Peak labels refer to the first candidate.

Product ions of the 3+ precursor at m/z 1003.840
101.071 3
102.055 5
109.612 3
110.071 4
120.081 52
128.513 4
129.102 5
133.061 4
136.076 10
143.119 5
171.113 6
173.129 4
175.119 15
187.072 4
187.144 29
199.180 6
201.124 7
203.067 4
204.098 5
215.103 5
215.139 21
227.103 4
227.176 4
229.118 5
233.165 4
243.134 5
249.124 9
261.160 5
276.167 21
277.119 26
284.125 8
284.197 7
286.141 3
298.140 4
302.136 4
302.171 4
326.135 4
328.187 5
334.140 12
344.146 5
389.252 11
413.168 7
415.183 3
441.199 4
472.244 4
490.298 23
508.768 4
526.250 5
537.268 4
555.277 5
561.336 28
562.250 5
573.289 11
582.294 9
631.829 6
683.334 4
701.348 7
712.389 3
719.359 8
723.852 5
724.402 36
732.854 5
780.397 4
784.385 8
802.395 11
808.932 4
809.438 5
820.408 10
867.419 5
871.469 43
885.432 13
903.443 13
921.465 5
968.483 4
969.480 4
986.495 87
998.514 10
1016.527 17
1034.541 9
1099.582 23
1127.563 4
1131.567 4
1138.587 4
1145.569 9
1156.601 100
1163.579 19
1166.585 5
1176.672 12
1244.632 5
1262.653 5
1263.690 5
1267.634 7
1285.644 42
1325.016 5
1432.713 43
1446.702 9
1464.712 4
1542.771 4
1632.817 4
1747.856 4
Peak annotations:
- 175.119: y1 +R
- 276.167: y2 +T
- 389.252: y3 +I
- 490.298: y4 +T
- 561.336: y5 +A
- 724.402: y6 +Y
- 871.469: y7 +F
- 986.495: y8 +D
- 1099.582: y9 +I
- 1156.601: y10 +G
- 1285.644: y11 +E
- 1432.713: y12 +F
- 1632.817: y14 +SL
- 1747.856: y15 +D
- 215.139: b2 +TL
- 302.171: b3 +S
- 719.359: b7
- 820.408: b8 +T
- 1034.541: b10 +TI
- 1163.579: b11 +E
- 1262.653: b12 +V
- 1464.712: b14 +DS
- 968.483: y8-H2O
- 1138.587: y10-H2O
- 1267.634: y11-H2O
- 472.244: b5-H2O
- 573.289: b6-H2O
- 701.348: b7-H2O
- 802.395: b8-H2O
- 903.443: b9-H2O
- 1016.527: b10-H2O
- 1145.569: b11-H2O
- 1244.632: b12-H2O
- 1446.702: b14-H2O
- 187.144: a2
- 143.119: int GI-CO
- 171.113: int GI
- 173.129: int LS-CO
- 187.072: int EG
- 201.124: int LS
- 203.067: int DS
- 215.103: int VD
- 229.118: int EV
- 233.165: int LF-CO
- 243.134: int IE
- 249.124: int FE-CO
- 261.160: int LF
- 277.119: int FE
- 284.125: int VDS-H2O
- 286.141: int GID
- 302.136: int VDS
- 326.135: int EVD-H2O
- 334.140: int FEG
- 344.146: int EVD
- 415.183: int EGID
- 101.071: imm(Q)
- 102.055: imm(E)
- 120.081: imm(F)
- 136.076: imm(Y)
- 969.480: y8-H2O isotope
Potential peptides:
#1 TLSSTTQTTIEVDSLFEGIDFYATITR, 99%
Elemental formula: C133H209N31O48 | Calculated monoisotopic mass: 3008.4866 Da | Bonds covered: 21 of 26 | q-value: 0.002 | Residues whose order the peaks leave open: T1-L2, S4-Q7, T9-I10

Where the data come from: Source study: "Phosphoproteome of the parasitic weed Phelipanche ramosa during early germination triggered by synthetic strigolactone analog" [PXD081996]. Sample conditions: organism: Phelipanche ramosa; material: seeds. Enzyme used for proteolysis: trypsin. Precursors were fragmented using HCD; instrument: Orbitrap Exploris 240.